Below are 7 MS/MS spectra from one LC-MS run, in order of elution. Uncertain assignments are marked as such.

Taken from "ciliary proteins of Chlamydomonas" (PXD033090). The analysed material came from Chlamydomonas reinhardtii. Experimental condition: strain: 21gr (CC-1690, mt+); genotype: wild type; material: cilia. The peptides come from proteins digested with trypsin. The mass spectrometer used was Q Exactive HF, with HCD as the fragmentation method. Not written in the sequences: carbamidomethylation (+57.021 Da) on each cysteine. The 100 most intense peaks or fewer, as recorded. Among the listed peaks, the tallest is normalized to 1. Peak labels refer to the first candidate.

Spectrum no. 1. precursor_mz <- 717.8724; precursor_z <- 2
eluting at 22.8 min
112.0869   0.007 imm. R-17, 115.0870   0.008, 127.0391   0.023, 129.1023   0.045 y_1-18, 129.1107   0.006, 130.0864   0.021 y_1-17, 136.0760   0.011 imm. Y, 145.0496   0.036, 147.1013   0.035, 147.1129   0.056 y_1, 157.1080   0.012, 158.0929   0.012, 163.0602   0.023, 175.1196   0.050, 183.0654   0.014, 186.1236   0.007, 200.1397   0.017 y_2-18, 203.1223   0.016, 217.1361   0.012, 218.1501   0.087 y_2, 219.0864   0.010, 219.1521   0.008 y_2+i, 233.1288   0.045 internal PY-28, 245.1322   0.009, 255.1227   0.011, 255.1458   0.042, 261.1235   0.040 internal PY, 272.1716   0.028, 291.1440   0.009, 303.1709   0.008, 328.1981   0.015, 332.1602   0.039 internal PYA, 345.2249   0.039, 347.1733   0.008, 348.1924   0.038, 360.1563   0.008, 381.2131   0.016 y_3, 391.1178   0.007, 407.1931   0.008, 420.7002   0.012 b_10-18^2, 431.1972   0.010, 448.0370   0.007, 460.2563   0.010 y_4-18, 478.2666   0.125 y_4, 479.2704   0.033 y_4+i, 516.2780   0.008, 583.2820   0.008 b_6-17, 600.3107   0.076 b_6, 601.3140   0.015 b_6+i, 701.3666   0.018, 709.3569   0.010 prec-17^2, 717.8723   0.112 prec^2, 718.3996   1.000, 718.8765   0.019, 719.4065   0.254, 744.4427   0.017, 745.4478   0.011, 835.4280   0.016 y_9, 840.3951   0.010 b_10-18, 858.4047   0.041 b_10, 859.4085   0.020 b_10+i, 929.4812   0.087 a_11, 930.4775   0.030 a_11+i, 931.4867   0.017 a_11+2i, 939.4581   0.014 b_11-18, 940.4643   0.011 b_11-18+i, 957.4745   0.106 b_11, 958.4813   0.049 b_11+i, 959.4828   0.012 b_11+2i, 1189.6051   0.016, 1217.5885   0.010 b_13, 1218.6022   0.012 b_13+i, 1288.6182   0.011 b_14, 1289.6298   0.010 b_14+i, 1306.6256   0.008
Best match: RGALSN[Deamidated]GGGSVPYAK
Est. probability: 90%

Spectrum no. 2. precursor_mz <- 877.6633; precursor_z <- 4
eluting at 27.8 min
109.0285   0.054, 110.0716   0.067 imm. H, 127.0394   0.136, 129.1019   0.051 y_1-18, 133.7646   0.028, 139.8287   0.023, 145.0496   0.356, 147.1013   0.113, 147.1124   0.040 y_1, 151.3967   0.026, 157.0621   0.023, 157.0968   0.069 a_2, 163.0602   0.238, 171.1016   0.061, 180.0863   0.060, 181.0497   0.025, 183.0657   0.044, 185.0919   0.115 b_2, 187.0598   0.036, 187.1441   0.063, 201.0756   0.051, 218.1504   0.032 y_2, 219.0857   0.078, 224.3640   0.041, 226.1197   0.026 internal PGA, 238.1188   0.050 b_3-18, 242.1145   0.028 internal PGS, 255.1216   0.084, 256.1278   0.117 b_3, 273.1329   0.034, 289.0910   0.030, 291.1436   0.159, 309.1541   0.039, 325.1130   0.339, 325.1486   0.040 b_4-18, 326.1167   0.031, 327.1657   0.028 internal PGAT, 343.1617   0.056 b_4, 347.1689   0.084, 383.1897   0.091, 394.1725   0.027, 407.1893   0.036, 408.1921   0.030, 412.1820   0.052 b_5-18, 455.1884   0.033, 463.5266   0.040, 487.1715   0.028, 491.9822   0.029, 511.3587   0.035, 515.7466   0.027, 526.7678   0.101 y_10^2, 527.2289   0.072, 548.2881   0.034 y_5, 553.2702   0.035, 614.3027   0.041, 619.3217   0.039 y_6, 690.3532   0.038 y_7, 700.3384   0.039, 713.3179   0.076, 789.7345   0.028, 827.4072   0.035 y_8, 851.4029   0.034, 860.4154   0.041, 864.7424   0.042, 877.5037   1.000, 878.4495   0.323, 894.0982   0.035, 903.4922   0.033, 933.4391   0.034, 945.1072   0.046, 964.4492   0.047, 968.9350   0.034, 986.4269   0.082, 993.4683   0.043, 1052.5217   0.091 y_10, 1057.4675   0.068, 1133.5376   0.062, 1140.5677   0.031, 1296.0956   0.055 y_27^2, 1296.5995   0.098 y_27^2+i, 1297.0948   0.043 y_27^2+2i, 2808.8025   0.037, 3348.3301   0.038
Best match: SPASSSTGPGSPGATPAHTTSANSTASSPQHAAAMQAK isolated at M+1
Est. probability: 70%
Not ruled out: SPASSSTGPGSPGATPAHTTSAN[Deamidated]STASSPQHAAAMQAK (confidence 20%)

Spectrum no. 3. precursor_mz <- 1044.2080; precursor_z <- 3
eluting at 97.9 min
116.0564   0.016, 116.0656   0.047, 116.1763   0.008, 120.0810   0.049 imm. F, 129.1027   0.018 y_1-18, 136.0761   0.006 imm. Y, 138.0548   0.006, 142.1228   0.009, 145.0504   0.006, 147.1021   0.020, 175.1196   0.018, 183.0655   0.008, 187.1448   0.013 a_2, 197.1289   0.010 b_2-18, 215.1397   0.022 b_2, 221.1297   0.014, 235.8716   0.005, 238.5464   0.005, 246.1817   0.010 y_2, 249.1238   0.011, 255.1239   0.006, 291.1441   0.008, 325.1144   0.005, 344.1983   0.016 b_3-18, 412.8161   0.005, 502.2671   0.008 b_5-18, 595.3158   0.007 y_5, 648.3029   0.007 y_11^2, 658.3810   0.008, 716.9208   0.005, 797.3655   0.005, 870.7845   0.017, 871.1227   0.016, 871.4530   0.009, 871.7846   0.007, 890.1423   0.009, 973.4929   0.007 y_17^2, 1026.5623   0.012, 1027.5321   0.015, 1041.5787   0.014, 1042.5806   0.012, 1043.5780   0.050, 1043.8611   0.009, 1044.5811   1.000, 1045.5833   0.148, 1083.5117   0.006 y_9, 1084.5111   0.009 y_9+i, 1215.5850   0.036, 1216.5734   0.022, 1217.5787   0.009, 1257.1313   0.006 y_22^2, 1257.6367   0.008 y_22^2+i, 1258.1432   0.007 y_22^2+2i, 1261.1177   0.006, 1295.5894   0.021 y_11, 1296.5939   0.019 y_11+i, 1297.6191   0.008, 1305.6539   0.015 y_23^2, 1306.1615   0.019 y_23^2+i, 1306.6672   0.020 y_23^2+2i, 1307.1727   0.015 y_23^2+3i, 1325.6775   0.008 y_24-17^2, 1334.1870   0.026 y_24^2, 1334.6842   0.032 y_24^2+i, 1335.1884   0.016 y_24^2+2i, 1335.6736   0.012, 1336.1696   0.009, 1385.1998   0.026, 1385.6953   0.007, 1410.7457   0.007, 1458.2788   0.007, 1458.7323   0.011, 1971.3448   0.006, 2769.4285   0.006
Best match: LTFTGPPNTVRPQPTVKPDYSHTGYEVK isolated at M+1
Est. probability: 85%

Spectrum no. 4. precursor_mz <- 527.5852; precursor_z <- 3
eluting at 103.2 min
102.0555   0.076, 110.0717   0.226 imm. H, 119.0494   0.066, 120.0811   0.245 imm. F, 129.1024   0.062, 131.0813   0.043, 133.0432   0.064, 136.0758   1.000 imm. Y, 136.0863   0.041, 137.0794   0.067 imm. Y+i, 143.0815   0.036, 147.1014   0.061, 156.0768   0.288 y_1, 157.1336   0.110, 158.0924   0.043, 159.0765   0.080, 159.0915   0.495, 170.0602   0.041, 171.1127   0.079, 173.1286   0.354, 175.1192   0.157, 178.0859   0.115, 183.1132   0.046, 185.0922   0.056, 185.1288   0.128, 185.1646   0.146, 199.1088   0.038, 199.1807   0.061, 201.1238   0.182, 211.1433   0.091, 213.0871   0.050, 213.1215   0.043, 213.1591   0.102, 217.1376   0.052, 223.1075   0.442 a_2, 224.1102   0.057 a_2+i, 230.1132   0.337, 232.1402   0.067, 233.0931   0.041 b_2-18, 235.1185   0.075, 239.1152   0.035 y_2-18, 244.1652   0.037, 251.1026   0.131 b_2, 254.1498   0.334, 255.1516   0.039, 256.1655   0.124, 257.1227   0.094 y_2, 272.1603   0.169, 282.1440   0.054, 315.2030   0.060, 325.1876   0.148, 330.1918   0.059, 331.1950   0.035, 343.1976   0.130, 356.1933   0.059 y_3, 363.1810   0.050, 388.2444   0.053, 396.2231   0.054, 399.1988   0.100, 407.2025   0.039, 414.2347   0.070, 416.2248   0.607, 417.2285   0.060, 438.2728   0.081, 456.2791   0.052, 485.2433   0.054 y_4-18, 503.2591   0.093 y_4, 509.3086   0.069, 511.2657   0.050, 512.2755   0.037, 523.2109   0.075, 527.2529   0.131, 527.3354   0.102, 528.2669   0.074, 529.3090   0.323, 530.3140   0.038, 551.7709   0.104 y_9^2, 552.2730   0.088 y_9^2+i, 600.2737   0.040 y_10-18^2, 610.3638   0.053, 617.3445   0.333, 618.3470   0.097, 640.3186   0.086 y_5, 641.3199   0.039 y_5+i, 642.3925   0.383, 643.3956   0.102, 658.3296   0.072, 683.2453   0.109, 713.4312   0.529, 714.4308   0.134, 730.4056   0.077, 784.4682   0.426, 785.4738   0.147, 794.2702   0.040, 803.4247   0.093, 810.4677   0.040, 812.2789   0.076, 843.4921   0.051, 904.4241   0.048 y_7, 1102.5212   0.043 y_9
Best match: YSIDPTTYHFVTH
Est. probability: 98%

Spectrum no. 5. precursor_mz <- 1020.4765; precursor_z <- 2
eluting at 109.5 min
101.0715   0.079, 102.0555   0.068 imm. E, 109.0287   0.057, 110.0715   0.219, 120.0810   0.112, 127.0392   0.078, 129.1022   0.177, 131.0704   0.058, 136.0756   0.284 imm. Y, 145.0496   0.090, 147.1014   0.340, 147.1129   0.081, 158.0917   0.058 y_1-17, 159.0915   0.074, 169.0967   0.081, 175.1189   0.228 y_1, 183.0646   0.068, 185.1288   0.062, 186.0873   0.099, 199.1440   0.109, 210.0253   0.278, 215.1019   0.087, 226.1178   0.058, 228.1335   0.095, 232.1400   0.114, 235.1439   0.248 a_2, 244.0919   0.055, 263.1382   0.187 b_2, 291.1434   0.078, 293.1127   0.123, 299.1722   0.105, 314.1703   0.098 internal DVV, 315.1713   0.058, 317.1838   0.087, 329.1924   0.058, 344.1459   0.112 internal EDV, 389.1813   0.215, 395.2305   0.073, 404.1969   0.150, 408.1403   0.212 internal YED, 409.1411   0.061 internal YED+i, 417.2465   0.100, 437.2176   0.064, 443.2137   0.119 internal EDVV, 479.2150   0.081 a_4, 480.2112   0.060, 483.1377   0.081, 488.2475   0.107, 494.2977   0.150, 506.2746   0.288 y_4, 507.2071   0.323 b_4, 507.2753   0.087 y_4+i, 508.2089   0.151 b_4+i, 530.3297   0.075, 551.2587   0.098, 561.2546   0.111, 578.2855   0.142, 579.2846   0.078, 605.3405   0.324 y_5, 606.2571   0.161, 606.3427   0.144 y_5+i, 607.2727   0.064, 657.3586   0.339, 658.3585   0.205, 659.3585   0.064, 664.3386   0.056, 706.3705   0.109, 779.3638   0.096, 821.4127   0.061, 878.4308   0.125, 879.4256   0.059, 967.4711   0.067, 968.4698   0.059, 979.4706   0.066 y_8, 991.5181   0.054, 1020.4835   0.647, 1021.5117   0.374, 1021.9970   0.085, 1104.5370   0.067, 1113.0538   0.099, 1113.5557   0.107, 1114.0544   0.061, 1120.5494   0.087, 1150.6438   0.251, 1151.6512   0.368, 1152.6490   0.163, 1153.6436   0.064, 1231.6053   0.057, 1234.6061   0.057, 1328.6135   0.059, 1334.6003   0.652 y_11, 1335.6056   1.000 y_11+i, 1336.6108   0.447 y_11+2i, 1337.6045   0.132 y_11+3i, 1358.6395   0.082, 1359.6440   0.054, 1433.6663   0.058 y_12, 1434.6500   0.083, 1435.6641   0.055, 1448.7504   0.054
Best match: VYEDVVPEECVDVPYAR isolated at M+1
Est. probability: 99%

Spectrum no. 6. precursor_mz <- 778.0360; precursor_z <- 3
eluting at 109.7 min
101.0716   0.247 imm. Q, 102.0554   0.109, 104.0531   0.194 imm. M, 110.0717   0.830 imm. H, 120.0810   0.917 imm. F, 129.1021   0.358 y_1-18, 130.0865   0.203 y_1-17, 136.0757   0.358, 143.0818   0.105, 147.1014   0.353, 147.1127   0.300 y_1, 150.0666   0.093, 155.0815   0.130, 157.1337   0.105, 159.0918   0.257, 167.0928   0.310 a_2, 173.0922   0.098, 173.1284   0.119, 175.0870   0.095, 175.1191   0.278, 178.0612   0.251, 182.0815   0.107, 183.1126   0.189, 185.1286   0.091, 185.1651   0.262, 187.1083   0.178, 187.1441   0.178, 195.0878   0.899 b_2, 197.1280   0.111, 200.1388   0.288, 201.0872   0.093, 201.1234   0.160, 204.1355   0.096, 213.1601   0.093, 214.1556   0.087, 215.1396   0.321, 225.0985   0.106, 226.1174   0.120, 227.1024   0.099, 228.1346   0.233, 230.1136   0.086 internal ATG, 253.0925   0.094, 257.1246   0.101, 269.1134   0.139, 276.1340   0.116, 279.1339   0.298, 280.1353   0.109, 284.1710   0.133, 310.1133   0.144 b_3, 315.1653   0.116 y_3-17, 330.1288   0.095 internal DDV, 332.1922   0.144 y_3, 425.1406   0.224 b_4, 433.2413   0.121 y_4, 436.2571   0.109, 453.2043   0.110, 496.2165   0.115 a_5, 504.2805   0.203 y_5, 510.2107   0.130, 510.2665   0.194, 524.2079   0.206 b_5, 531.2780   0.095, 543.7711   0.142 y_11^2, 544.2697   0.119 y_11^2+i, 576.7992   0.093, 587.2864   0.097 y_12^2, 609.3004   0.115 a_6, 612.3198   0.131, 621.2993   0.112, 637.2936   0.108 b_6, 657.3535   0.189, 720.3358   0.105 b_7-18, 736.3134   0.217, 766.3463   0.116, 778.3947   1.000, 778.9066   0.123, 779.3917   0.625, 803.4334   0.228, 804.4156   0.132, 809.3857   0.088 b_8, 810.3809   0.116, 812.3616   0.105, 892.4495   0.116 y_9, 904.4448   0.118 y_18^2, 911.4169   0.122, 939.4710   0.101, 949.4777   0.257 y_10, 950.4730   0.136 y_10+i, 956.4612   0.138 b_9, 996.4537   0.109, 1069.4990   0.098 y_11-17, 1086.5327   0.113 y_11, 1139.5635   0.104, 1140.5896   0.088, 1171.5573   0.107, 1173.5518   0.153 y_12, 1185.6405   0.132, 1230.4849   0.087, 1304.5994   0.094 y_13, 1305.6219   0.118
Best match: GHDDVITAFAMSHGGSMLATGQK isolated at M+1
Est. probability: 99%

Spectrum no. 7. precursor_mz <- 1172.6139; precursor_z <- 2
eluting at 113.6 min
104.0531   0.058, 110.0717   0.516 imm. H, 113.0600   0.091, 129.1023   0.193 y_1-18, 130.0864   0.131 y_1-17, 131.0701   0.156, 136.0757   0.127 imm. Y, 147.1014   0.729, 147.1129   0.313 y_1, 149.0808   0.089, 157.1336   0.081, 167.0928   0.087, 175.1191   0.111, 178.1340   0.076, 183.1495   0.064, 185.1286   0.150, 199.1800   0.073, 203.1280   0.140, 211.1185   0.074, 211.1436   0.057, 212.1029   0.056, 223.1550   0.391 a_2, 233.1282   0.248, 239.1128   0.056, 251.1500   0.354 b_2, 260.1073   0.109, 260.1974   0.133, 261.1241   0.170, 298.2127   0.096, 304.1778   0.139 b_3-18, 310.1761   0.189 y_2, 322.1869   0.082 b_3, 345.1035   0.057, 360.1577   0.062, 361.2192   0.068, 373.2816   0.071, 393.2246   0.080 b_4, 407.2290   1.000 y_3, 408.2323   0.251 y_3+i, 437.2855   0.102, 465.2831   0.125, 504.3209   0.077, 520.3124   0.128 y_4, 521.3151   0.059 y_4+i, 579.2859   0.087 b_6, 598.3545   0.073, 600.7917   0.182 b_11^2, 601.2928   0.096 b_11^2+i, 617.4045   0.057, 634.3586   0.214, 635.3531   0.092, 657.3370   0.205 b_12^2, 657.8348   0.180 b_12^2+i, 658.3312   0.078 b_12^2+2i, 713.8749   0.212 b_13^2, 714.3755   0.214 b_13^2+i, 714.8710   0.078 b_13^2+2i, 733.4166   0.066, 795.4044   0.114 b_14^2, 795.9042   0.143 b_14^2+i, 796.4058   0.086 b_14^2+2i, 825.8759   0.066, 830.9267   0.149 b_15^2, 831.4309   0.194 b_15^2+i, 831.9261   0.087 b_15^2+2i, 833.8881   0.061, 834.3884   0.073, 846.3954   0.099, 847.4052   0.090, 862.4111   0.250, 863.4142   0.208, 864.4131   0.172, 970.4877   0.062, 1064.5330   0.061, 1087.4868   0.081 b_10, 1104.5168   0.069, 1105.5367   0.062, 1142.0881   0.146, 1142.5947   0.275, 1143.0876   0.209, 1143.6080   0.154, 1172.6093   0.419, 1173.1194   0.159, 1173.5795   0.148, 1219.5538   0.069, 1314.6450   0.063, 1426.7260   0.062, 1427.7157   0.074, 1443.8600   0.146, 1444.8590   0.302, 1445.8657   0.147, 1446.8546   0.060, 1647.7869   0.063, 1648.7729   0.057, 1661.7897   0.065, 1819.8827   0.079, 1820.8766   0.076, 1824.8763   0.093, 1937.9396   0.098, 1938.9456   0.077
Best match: HIAAADENHQLLLYAYLPYK isolated at M+1
Est. probability: 99%